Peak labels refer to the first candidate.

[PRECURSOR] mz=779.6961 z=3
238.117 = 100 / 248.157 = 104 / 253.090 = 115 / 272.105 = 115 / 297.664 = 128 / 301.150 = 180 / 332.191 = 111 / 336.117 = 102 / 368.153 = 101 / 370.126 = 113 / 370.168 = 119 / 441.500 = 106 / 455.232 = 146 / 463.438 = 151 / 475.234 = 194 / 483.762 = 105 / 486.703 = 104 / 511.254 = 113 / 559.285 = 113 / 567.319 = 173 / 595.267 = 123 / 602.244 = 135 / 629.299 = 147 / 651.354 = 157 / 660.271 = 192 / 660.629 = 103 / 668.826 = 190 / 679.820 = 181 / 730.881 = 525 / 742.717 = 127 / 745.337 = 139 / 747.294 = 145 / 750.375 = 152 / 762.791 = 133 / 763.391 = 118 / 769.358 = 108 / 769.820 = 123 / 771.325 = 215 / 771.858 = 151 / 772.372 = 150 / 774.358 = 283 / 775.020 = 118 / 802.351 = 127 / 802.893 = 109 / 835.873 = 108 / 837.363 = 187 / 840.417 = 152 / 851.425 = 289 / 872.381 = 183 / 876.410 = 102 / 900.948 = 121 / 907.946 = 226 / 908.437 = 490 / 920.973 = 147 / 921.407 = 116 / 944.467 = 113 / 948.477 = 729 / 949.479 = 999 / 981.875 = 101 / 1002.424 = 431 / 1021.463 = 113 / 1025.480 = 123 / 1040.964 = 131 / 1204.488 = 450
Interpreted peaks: {"297.664": "y5^2+", "301.150": "int(N(+0.98)GK)", "332.191": "y3", "660.271": "b6", "851.425": "y8", "872.381": "b18^2+", "907.946": "y18^2+", "948.477": "y9", "1002.424": "b10", "1204.488": "b12"}
Leading candidate: NSSYAHGGLDSN(+0.98)GKPADAVYGQK
Estimated probability: 0.75
Other candidates: none

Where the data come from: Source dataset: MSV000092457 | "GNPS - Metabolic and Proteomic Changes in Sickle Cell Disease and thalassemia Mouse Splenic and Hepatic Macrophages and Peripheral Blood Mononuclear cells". Organism: Mus musculus. Conditions of this sample: material: spleen macrophages; health: beta-thalassemia; genotype: Hbbth3/+ (heterozygous beta1/beta2 globin deletion). Protease for the digest: trypsin. Source instrument: timsTOF Pro 2.